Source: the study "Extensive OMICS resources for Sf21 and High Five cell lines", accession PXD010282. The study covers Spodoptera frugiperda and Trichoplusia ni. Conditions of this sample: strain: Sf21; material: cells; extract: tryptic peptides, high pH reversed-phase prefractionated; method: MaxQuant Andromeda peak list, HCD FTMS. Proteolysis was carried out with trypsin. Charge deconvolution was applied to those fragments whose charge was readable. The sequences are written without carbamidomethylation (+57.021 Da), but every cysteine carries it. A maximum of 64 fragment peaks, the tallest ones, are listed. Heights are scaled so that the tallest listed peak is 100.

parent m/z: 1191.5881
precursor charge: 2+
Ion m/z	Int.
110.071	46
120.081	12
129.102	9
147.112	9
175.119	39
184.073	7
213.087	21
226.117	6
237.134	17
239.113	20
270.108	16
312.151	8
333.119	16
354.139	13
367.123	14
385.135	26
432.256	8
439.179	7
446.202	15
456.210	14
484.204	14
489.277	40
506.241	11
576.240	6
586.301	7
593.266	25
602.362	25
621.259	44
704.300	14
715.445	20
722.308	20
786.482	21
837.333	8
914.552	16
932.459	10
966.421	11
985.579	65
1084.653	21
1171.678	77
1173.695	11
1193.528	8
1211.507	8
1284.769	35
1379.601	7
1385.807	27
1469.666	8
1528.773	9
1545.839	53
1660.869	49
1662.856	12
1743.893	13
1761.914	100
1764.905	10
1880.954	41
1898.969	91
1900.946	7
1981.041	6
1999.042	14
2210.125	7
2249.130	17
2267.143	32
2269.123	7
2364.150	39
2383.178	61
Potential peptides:
1. DGPDVHTDCTISVAQALLGGTVR 99%
Molecular formula: C99H164N30O36S; Intensity explained: 76%; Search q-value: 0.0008; Measured neutral mass: 2381.162 Da
Labelled peaks: [(175.119, "y1"), (432.256, "y4"), (489.277, "y5"), (602.362, "y6"), (715.445, "y7"), (786.482, "y8"), (985.579, "y10"), (1084.653, "y11"), (1171.678, "y12"), (1284.769, "y13"), (1385.807, "y14"), (1545.839, "y15"), (1660.869, "y16"), (1761.914, "y17"), (1898.969, "y18"), (2210.125, "y21"), (2267.143, "y22"), (270.108, "b3"), (385.135, "b4"), (484.204, "b5"), (621.259, "b6"), (722.308, "b7"), (837.333, "b8"), (1211.507, "b11"), (1743.893, "y17-H2O"), (1880.954, "y18-H2O"), (2249.130, "y22-H2O"), (367.123, "b4-H2O"), (704.300, "b7-H2O"), (1379.601, "b13-H2O"), (456.210, "a5"), (593.266, "a6"), (213.087, "internal-PD"), (237.134, "internal-VH"), (239.113, "internal-HT"), (354.139, "internal-HTD"), (110.071, "imm(H)")]